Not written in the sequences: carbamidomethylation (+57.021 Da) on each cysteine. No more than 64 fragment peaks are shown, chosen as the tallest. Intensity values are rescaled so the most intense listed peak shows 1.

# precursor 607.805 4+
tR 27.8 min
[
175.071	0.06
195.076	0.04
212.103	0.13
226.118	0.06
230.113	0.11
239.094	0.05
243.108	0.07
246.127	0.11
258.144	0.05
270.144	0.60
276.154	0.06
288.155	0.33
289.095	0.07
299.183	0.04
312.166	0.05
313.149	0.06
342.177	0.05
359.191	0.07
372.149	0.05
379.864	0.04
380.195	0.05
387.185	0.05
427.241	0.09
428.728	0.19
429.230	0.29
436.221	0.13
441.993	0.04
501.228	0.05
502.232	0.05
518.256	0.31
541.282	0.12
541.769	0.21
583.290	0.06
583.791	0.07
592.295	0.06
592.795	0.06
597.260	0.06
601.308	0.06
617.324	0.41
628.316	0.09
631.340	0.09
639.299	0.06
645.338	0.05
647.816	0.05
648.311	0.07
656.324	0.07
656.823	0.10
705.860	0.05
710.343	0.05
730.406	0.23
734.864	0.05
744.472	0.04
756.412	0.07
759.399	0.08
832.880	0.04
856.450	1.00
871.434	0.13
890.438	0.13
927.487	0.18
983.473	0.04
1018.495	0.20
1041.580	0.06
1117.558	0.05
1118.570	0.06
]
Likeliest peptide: RAAQNSKDPNTQVGACIVNQEK
Estimated confidence: 0.99
Modified residues: only the fixed ones
Chemical formula: C98H166N34O36S
Monoisotopic mass: 2427.1925 Da
Matched intensity: 44%
Organism: Sparus aurata
Order taken from the database: R1-A3, P9-N10, G14-A15, N19-Q20, E21-K22
Explained peaks:
276.154 → y2
518.256 → y4
617.324 → y5
730.406 → y6
890.438 → y7
1018.495 → y9
1117.558 → y10
299.183 → b3
427.241 → b4
541.282 → b5
628.316 → b6
756.412 → b7
871.434 → b8
436.221 → b8^2
541.769 → b10^2
592.295 → b11^2
656.324 → b12^2
705.860 → b13^2
258.144 → y2-18
387.185 → y3-17
501.228 → y4-17
583.290 → b11-18^2
647.816 → b12-17^2
289.095 → internal GAC
313.149 → internal PNT
342.177 → internal VNQ
372.149 → internal NQE
583.791 → b11-18^2 M+1
592.795 → b11^2 M+1
648.311 → b12-17^2 M+1
656.823 → b12^2 M+1
1118.570 → y10 M+1
Apparently also in the isolation window: SSLAPQNEQLK/2 at m/z 607.82, with b2 175.071, b3 288.155, b4 359.191, y5 631.340, y6 759.399, y7 856.450, y8 927.487

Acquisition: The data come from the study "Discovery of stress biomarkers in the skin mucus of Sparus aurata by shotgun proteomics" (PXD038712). Species sampled: Sparus aurata. Conditions of this sample: material: skin mucus; treatment: hypoxia. Protease used: trypsin. MS/MS acquired on Q Exactive.